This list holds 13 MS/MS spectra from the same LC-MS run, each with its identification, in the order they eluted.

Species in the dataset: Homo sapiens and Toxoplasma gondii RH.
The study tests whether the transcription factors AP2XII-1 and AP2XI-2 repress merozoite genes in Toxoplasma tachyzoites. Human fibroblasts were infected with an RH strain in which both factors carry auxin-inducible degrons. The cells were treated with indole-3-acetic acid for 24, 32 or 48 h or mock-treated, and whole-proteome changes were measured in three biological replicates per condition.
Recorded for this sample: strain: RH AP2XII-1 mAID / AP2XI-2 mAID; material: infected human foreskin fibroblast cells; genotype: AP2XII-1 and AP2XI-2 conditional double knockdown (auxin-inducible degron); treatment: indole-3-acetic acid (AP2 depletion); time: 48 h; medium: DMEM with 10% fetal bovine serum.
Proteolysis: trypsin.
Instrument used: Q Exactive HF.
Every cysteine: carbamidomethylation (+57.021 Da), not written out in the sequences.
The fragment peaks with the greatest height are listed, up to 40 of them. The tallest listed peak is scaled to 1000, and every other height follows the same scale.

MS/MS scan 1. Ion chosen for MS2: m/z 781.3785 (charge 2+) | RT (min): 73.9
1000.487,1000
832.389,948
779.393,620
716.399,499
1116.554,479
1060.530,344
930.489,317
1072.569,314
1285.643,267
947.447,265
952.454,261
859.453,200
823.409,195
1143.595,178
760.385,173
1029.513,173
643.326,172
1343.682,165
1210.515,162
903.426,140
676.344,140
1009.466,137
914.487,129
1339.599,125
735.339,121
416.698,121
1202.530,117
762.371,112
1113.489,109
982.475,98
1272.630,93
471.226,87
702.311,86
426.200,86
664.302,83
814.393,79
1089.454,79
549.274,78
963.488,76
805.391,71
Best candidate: AAM(+15.99)EAAAAVEAAAAAEK [probable, 90%]
Peaks accounted for:
1000.487,1000 unassigned
832.389,948 unassigned
779.393,620 unassigned
716.399,499 unassigned
1116.554,479 unassigned
1060.530,344 unassigned
930.489,317 y10
1072.569,314 y12
1285.643,267 unassigned
947.447,265 unassigned
952.454,261 unassigned
859.453,200 y9
823.409,195 unassigned
1143.595,178 y13
760.385,173 y8
1029.513,173 unassigned
643.326,172 unassigned
1343.682,165 unassigned
1210.515,162 unassigned
903.426,140 unassigned
676.344,140 unassigned
1009.466,137 unassigned
914.487,129 unassigned
1339.599,125 unassigned
735.339,121 unassigned
416.698,121 unassigned
1202.530,117 unassigned
762.371,112 unassigned
1113.489,109 unassigned
982.475,98 unassigned
1272.630,93 y14
471.226,87 unassigned
702.311,86 unassigned
426.200,86 b5-CH4SO
664.302,83 unassigned
814.393,79 unassigned
1089.454,79 unassigned
549.274,78 unassigned
963.488,76 unassigned
805.391,71 unassigned

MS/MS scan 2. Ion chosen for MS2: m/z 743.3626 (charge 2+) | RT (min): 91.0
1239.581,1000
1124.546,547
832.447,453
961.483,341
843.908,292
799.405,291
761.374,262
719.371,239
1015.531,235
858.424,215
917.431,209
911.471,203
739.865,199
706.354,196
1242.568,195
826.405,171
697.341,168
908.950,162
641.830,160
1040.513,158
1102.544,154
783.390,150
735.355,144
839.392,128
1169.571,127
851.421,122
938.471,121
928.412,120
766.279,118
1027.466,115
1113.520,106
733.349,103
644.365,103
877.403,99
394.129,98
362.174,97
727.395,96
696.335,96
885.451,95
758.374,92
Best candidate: VFDYEGEEIASVK [probable, 90%]
Peaks accounted for:
1239.581,1000 y11
1124.546,547 y10
832.447,453 y8
961.483,341 y9
843.908,292 unassigned
799.405,291 unassigned
761.374,262 unassigned
719.371,239 unassigned
1015.531,235 unassigned
858.424,215 unassigned
917.431,209 unassigned
911.471,203 unassigned
739.865,199 unassigned
706.354,196 unassigned
1242.568,195 unassigned
826.405,171 unassigned
697.341,168 unassigned
908.950,162 unassigned
641.830,160 unassigned
1040.513,158 unassigned
1102.544,154 unassigned
783.390,150 unassigned
735.355,144 unassigned
839.392,128 unassigned
1169.571,127 unassigned
851.421,122 unassigned
938.471,121 unassigned
928.412,120 unassigned
766.279,118 unassigned
1027.466,115 unassigned
1113.520,106 unassigned
733.349,103 unassigned
644.365,103 unassigned
877.403,99 unassigned
394.129,98 unassigned
362.174,97 b3
727.395,96 unassigned
696.335,96 unassigned
885.451,95 unassigned
758.374,92 unassigned

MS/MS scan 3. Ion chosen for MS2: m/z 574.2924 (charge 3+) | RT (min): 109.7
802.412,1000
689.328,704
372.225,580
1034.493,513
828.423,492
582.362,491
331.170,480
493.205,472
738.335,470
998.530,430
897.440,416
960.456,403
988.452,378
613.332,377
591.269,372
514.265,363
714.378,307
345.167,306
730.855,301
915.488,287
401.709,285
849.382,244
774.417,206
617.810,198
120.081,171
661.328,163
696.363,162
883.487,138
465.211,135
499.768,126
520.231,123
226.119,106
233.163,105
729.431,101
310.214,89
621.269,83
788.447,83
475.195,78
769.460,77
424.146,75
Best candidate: FIPESIGKDIENACK [probable, 90%]
Peaks accounted for:
802.412,1000 unassigned
689.328,704 unassigned
372.225,580 unassigned
1034.493,513 y9
828.423,492 unassigned
582.362,491 unassigned
331.170,480 unassigned
493.205,472 unassigned
738.335,470 unassigned
998.530,430 unassigned
897.440,416 unassigned
960.456,403 y8-NH3
988.452,378 unassigned
613.332,377 unassigned
591.269,372 unassigned
514.265,363 unassigned
714.378,307 unassigned
345.167,306 unassigned
730.855,301 y13 2+
915.488,287 unassigned
401.709,285 unassigned
849.382,244 y7
774.417,206 unassigned
617.810,198 y11 2+
120.081,171 imm. F
661.328,163 unassigned
696.363,162 unassigned
883.487,138 unassigned
465.211,135 unassigned
499.768,126 unassigned
520.231,123 unassigned
226.119,106 unassigned
233.163,105 a2
729.431,101 unassigned
310.214,89 unassigned
621.269,83 y5
788.447,83 unassigned
475.195,78 y4-NH3
769.460,77 unassigned
424.146,75 unassigned
Probably co-isolated: DRLEVTNCFPLPQK, charge 3, m/z 572.96; its peaks: y3 372.225, b4 514.265, y5 582.362, b5 613.332, b6 714.378, y6 729.431, b7 828.423, b8 988.452

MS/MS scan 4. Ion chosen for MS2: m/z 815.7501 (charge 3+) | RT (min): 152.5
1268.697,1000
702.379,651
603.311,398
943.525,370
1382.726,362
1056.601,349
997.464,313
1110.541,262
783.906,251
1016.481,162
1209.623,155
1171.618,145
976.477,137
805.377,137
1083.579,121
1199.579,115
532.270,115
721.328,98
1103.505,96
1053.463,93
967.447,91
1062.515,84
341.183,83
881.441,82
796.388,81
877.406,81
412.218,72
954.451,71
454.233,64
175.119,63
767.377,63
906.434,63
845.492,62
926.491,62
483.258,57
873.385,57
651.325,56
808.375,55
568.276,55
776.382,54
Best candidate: SVTAAASVQTM(+15.99)NPDLQIVALEDR [probable, 90%]
Peaks accounted for:
1268.697,1000 y11
702.379,651 y6
603.311,398 y5
943.525,370 y8
1382.726,362 y12
1056.601,349 y9
997.464,313 unassigned
1110.541,262 unassigned
783.906,251 unassigned
1016.481,162 unassigned
1209.623,155 unassigned
1171.618,145 y10
976.477,137 unassigned
805.377,137 unassigned
1083.579,121 unassigned
1199.579,115 unassigned
532.270,115 y4
721.328,98 unassigned
1103.505,96 unassigned
1053.463,93 unassigned
967.447,91 unassigned
1062.515,84 unassigned
341.183,83 b4-H2O
881.441,82 unassigned
796.388,81 unassigned
877.406,81 unassigned
412.218,72 b5-H2O
954.451,71 unassigned
454.233,64 internal PDLQ
175.119,63 y1
767.377,63 unassigned
906.434,63 unassigned
845.492,62 unassigned
926.491,62 y8-NH3
483.258,57 b6-H2O
873.385,57 unassigned
651.325,56 unassigned
808.375,55 unassigned
568.276,55 unassigned
776.382,54 unassigned

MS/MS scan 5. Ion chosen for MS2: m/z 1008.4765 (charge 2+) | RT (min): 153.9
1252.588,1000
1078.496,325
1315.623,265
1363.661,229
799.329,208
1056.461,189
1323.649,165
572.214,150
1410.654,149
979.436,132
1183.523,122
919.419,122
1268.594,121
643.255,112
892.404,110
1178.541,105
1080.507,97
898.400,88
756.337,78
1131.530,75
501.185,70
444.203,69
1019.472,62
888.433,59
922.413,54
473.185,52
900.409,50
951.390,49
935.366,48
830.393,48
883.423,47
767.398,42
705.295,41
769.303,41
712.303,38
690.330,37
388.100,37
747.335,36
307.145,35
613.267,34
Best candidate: SSLNGFSAPVSAVSFEECK [probable, 90%]
Peaks accounted for:
1252.588,1000 y11
1078.496,325 unassigned
1315.623,265 unassigned
1363.661,229 unassigned
799.329,208 y6
1056.461,189 y9
1323.649,165 y12
572.214,150 unassigned
1410.654,149 y13
979.436,132 unassigned
1183.523,122 unassigned
919.419,122 unassigned
1268.594,121 unassigned
643.255,112 unassigned
892.404,110 unassigned
1178.541,105 unassigned
1080.507,97 unassigned
898.400,88 y7
756.337,78 unassigned
1131.530,75 unassigned
501.185,70 unassigned
444.203,69 unassigned
1019.472,62 unassigned
888.433,59 unassigned
922.413,54 unassigned
473.185,52 unassigned
900.409,50 unassigned
951.390,49 unassigned
935.366,48 unassigned
830.393,48 unassigned
883.423,47 unassigned
767.398,42 unassigned
705.295,41 unassigned
769.303,41 unassigned
712.303,38 y5
690.330,37 unassigned
388.100,37 unassigned
747.335,36 b8-NH3
307.145,35 y2
613.267,34 unassigned

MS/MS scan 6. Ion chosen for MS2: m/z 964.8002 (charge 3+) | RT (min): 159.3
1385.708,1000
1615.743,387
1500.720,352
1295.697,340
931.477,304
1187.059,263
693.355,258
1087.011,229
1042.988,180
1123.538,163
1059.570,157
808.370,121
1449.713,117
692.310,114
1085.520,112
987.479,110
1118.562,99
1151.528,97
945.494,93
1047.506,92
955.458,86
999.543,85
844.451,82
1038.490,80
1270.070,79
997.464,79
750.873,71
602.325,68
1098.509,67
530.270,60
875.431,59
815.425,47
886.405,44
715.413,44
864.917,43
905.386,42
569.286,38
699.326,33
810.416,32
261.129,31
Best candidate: AALTYAEAQNMIDDPNDKSELAENLR [confident, 99%]
Peaks accounted for:
1385.708,1000 y12
1615.743,387 y14
1500.720,352 y13
1295.697,340 unassigned
931.477,304 y8
1187.059,263 y21 2+
693.355,258 y12 2+
1087.011,229 y19 2+
1042.988,180 y18-NH3 2+
1123.538,163 unassigned
1059.570,157 y9
808.370,121 y14 2+
1449.713,117 unassigned
692.310,114 unassigned
1085.520,112 unassigned
987.479,110 y17 2+
1118.562,99 unassigned
1151.528,97 y20 2+
945.494,93 unassigned
1047.506,92 unassigned
955.458,86 unassigned
999.543,85 unassigned
844.451,82 y7
1038.490,80 unassigned
1270.070,79 unassigned
997.464,79 unassigned
750.873,71 y13 2+
602.325,68 y5
1098.509,67 unassigned
530.270,60 unassigned
875.431,59 unassigned
815.425,47 unassigned
886.405,44 unassigned
715.413,44 y6
864.917,43 y15 2+
905.386,42 unassigned
569.286,38 unassigned
699.326,33 unassigned
810.416,32 unassigned
261.129,31 unassigned

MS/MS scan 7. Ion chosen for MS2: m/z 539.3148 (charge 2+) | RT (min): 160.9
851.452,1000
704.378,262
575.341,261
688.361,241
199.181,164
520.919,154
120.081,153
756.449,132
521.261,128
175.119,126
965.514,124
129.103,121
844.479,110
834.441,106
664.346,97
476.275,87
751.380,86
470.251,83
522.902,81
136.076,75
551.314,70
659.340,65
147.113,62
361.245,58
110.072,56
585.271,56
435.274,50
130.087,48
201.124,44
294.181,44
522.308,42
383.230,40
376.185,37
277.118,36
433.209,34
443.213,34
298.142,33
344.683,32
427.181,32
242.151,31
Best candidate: LLFEVDTLK [confident, 99%]
Peaks accounted for:
851.452,1000 y7
704.378,262 y6
575.341,261 y5
688.361,241 unassigned
199.181,164 a2
520.919,154 unassigned
120.081,153 imm. F
756.449,132 unassigned
521.261,128 unassigned
175.119,126 unassigned
965.514,124 unassigned
129.103,121 y1-H2O
844.479,110 unassigned
834.441,106 unassigned
664.346,97 unassigned
476.275,87 y4
751.380,86 unassigned
470.251,83 unassigned
522.902,81 unassigned
136.076,75 unassigned
551.314,70 unassigned
659.340,65 unassigned
147.113,62 y1
361.245,58 y3
110.072,56 unassigned
585.271,56 unassigned
435.274,50 unassigned
130.087,48 y1-NH3
201.124,44 unassigned
294.181,44 unassigned
522.308,42 unassigned
383.230,40 unassigned
376.185,37 internal FEV
277.118,36 internal FE
433.209,34 unassigned
443.213,34 unassigned
298.142,33 unassigned
344.683,32 unassigned
427.181,32 unassigned
242.151,31 unassigned

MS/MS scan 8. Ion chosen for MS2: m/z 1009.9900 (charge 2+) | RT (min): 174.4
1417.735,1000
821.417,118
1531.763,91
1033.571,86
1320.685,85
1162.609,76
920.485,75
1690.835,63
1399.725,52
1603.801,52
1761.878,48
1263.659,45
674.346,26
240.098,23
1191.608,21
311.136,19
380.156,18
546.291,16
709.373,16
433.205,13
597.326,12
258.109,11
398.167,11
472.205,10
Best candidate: EQASADPGTELVFQIEER [confident, 99%]
Peaks accounted for:
1417.735,1000 y12
821.417,118 y6
1531.763,91 unassigned
1033.571,86 y8
1320.685,85 y11
1162.609,76 y9
920.485,75 y7
1690.835,63 y15
1399.725,52 y12-H2O
1603.801,52 y14
1761.878,48 y16
1263.659,45 y10
674.346,26 y5
240.098,23 b2-H2O
1191.608,21 unassigned
311.136,19 b3-H2O
380.156,18 unassigned
546.291,16 y4
709.373,16 y12 2+
433.205,13 y3
597.326,12 internal PGTELV
258.109,11 b2
398.167,11 b4-H2O
472.205,10 unassigned

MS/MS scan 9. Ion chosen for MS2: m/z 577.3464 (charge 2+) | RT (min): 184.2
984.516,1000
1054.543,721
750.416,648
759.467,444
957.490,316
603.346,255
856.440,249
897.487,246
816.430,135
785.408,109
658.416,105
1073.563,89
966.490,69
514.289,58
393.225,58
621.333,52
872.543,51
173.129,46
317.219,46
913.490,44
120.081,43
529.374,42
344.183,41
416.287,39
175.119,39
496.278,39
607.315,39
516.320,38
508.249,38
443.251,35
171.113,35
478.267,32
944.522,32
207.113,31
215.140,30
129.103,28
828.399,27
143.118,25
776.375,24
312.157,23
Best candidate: (-17.03)-QAVITEIVAVK [confident, 99%]
Peaks accounted for:
984.516,1000 unassigned
1054.543,721 unassigned
750.416,648 unassigned
759.467,444 y7
957.490,316 unassigned
603.346,255 unassigned
856.440,249 unassigned
897.487,246 unassigned
816.430,135 unassigned
785.408,109 unassigned
658.416,105 y6
1073.563,89 unassigned
966.490,69 unassigned
514.289,58 unassigned
393.225,58 unassigned
621.333,52 unassigned
872.543,51 y8
173.129,46 unassigned
317.219,46 y3
913.490,44 unassigned
120.081,43 unassigned
529.374,42 y5
344.183,41 unassigned
416.287,39 y4
175.119,39 unassigned
496.278,39 b5
607.315,39 b6-H2O
516.320,38 unassigned
508.249,38 unassigned
443.251,35 unassigned
171.113,35 unassigned
478.267,32 b5-H2O
944.522,32 unassigned
207.113,31 unassigned
215.140,30 unassigned
129.103,28 y1-H2O
828.399,27 unassigned
143.118,25 unassigned
776.375,24 unassigned
312.157,23 unassigned
Probably co-isolated: VASFFSEIVR, charge 2, m/z 577.82; its peaks: b2 171.113, y1 175.119, y5 603.346, y6 750.416, y7 897.487, y8 984.516

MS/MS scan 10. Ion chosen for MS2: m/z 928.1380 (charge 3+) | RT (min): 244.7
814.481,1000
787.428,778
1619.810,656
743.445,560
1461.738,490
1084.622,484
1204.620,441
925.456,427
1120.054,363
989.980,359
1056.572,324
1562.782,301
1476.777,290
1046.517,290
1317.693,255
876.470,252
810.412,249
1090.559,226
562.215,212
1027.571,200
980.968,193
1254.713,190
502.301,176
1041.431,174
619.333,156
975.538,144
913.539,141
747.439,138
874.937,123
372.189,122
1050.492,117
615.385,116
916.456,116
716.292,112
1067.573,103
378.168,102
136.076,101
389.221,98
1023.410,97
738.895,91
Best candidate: ITVTEFIETEGTGSLNDVEKTELEK [confident, 99%]
Peaks accounted for:
814.481,1000 unassigned
787.428,778 unassigned
1619.810,656 y15
743.445,560 unassigned
1461.738,490 y13
1084.622,484 unassigned
1204.620,441 y10
925.456,427 y17 2+
1120.054,363 y20 2+
989.980,359 y18 2+
1056.572,324 unassigned
1562.782,301 y14
1476.777,290 unassigned
1046.517,290 y19 2+
1317.693,255 y11
876.470,252 y7
810.412,249 y15 2+
1090.559,226 y9
562.215,212 unassigned
1027.571,200 unassigned
980.968,193 y18-H2O 2+
1254.713,190 unassigned
502.301,176 unassigned
1041.431,174 unassigned
619.333,156 y5
975.538,144 y8
913.539,141 unassigned
747.439,138 y6
874.937,123 y16 2+
372.189,122 internal GSLN
1050.492,117 unassigned
615.385,116 unassigned
916.456,116 y17-H2O 2+
716.292,112 unassigned
1067.573,103 unassigned
378.168,102 internal TEF
136.076,101 unassigned
389.221,98 unassigned
1023.410,97 unassigned
738.895,91 unassigned
Probably co-isolated: SGYPSDFDATYCYGLGNVAGALIQNK, charge 3, m/z 927.76; its peaks: y4 502.301, y5 615.385, y7 743.445, y8 814.481, y13 1254.713

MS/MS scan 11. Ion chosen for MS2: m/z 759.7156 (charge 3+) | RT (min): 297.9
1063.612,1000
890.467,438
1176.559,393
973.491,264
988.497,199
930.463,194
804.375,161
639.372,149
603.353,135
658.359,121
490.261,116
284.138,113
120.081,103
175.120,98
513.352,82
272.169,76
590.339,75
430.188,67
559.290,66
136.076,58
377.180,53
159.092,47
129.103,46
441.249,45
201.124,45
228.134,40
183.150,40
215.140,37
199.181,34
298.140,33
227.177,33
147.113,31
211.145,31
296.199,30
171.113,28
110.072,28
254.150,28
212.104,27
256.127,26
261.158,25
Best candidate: GCLSTDLQLLNGDWTILSDR [probable, 90%]
Peaks accounted for:
1063.612,1000 unassigned
890.467,438 y7
1176.559,393 y10
973.491,264 unassigned
988.497,199 unassigned
930.463,194 y16 2+
804.375,161 unassigned
639.372,149 unassigned
603.353,135 y5
658.359,121 unassigned
490.261,116 y4
284.138,113 unassigned
120.081,103 unassigned
175.120,98 y1
513.352,82 unassigned
272.169,76 unassigned
590.339,75 unassigned
430.188,67 unassigned
559.290,66 unassigned
136.076,58 unassigned
377.180,53 y3
159.092,47 imm. W
129.103,46 unassigned
441.249,45 unassigned
201.124,45 unassigned
228.134,40 unassigned
183.150,40 unassigned
215.140,37 unassigned
199.181,34 unassigned
298.140,33 unassigned
227.177,33 unassigned
147.113,31 unassigned
211.145,31 unassigned
296.199,30 unassigned
171.113,28 unassigned
110.072,28 unassigned
254.150,28 unassigned
212.104,27 unassigned
256.127,26 unassigned
261.158,25 unassigned

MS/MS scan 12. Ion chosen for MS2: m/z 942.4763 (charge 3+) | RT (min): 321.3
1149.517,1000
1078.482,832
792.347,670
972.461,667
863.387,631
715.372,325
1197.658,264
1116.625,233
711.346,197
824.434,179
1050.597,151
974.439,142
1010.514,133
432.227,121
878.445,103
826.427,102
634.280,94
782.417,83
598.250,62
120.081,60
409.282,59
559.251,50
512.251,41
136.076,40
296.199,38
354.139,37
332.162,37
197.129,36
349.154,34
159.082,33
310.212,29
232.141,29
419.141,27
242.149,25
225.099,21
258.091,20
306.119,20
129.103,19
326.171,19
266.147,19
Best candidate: VPVLPFASLGSFYGQLASQAGTSDAEGR [probable, 90%]
Peaks accounted for:
1149.517,1000 y12
1078.482,832 y11
792.347,670 y8
972.461,667 unassigned
863.387,631 y9
715.372,325 unassigned
1197.658,264 b12-H2O
1116.625,233 unassigned
711.346,197 unassigned
824.434,179 unassigned
1050.597,151 b11-H2O
974.439,142 unassigned
1010.514,133 unassigned
432.227,121 unassigned
878.445,103 unassigned
826.427,102 unassigned
634.280,94 y6
782.417,83 unassigned
598.250,62 unassigned
120.081,60 imm. F
409.282,59 b4
559.251,50 unassigned
512.251,41 unassigned
136.076,40 imm. Y
296.199,38 b3
354.139,37 unassigned
332.162,37 unassigned
197.129,36 b2
349.154,34 internal YGQ
159.082,33 unassigned
310.212,29 internal PVL
232.141,29 y2
419.141,27 unassigned
242.149,25 internal QL
225.099,21 unassigned
258.091,20 unassigned
306.119,20 unassigned
129.103,19 unassigned
326.171,19 unassigned
266.147,19 unassigned

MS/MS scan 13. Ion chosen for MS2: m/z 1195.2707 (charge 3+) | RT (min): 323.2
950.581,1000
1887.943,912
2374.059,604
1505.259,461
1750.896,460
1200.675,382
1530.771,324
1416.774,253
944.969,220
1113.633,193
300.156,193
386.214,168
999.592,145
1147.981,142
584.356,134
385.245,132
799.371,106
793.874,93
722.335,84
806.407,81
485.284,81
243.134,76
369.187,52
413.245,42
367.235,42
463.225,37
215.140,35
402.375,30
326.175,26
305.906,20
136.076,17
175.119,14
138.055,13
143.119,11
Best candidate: LEGIYGASAFVDNIFVHGYDSQSYPVAVVVPNR [probable, 90%]
Peaks accounted for:
950.581,1000 y9
1887.943,912 y17
2374.059,604 unassigned
1505.259,461 unassigned
1750.896,460 y16
1200.675,382 y11
1530.771,324 y14
1416.774,253 unassigned
944.969,220 unassigned
1113.633,193 y10
300.156,193 b3
386.214,168 y3
999.592,145 unassigned
1147.981,142 unassigned
584.356,134 y5
385.245,132 a4
799.371,106 unassigned
793.874,93 unassigned
722.335,84 unassigned
806.407,81 unassigned
485.284,81 y4
243.134,76 b2
369.187,52 y3-NH3
413.245,42 b4
367.235,42 internal PVAV
463.225,37 unassigned
215.140,35 a2
402.375,30 unassigned
326.175,26 unassigned
305.906,20 unassigned
136.076,17 imm. Y
175.119,14 y1
138.055,13 unassigned
143.119,11 unassigned